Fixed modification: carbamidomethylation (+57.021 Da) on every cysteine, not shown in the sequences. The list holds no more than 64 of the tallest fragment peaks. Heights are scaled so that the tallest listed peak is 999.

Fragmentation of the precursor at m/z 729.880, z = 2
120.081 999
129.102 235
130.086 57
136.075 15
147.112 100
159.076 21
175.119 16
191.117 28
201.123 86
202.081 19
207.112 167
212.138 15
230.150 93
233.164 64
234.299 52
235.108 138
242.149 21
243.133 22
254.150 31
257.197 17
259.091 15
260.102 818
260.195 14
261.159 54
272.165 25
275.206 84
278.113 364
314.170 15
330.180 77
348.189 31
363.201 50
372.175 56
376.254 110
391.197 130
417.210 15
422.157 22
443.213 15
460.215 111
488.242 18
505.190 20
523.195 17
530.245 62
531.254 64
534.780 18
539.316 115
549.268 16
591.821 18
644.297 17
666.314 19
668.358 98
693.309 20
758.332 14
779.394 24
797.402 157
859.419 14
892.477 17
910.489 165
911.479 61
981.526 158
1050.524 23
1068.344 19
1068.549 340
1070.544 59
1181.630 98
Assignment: (+43.01)-SFLSALEEYTKK, probability 99%
Modified residues: carbamylation on the N-terminus
Molecular formula: C66H103N15O22
Backbone bonds with an ion: 10 of 11
Protein: Apolipoprotein A-I (APOA1, P02647)
Peak annotations:
120.081 999 Imm-F
129.102 235 y1-H2O
130.086 57 y1-NH3
136.075 15 Imm-Y
147.112 100 y1
159.076 21 int. SA
175.119 16 unassigned
191.117 28 unassigned
201.123 86 int. LS
202.081 19 unassigned
207.112 167 unassigned
212.138 15 int. TK-H2O
230.150 93 int. TK
233.164 64 int. FL-CO
234.299 52 unassigned
235.108 138 unassigned
242.149 21 unassigned
243.133 22 int. LE
254.150 31 unassigned
257.197 17 y2-H2O
259.091 15 int. EE
260.102 818 b2-H2O
260.195 14 unassigned
261.159 54 int. FL
272.165 25 unassigned
275.206 84 y2
278.113 364 b2
314.170 15 int. ALE
330.180 77 int. FLS-H2O
348.189 31 int. FLS
363.201 50 a3
372.175 56 int. LEE
376.254 110 y3
391.197 130 b3
417.210 15 unassigned
422.157 22 int. EEY
443.213 15 int. ALEE
460.215 111 b4-H2O
488.242 18 unassigned
505.190 20 unassigned
523.195 17 unassigned
530.245 62 unassigned
531.254 64 b5-H2O
534.780 18 y9 2+
539.316 115 y4
549.268 16 b5
591.821 18 unassigned
644.297 17 unassigned
666.314 19 unassigned
668.358 98 y5
693.309 20 unassigned
758.332 14 unassigned
779.394 24 y6-H2O
797.402 157 y6
859.419 14 unassigned
892.477 17 y7-H2O
910.489 165 y7
911.479 61 unassigned
981.526 158 y8
1050.524 23 unassigned
1068.344 19 unassigned
1068.549 340 y9
1070.544 59 unassigned
1181.630 98 y10

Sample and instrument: Taxonomy: Homo sapiens. The sample: material: lung tissue; clinical group: lung squamous cell carcinoma tumor; method: label-free LC-MS/MS, Q Exactive, basic reversed-phase fractionation; fraction: bRPLC fraction 10. Fragmentation was done with HCD.